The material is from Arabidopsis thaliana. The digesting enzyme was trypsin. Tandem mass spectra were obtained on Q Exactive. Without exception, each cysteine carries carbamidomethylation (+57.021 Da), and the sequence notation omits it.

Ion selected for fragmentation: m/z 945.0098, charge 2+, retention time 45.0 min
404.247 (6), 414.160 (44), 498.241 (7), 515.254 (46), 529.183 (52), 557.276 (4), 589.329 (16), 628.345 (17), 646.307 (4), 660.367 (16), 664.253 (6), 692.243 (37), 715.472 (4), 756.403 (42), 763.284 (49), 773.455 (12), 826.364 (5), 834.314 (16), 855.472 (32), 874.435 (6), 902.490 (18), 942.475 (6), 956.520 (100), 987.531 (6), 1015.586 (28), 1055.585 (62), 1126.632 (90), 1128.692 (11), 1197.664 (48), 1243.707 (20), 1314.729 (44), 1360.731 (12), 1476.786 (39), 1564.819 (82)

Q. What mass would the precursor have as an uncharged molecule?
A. 1888.005 Da, i.e. (m/z − 1.00728) × 2.

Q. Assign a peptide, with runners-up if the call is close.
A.
1. GGPISYADIIQ[Deamidated]LAGQSAVK (prob. 0.99)

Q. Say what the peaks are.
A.
| m/z | ion |
|---|---|
| 1564.82 | y15 |
| 1314.73 | y13 |
| 1015.59 | y10 |
| 1243.71 | y12 |
| 902.49 | y9 |
| 660.37 | y7 |
| 589.33 | y6 |
| 773.46 | y8 |
| 404.25 | y4 |
| 987.53 | b10 |
| 874.44 | b9 |
| 557.28 | b6-H2O |
| 646.31 | b7 |

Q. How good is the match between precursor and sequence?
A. The calculated m/z is 945.0044, so the error is +5.7 ppm.

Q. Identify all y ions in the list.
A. y4, y6, y7, y8, y9, y10, y12, y13 and y15.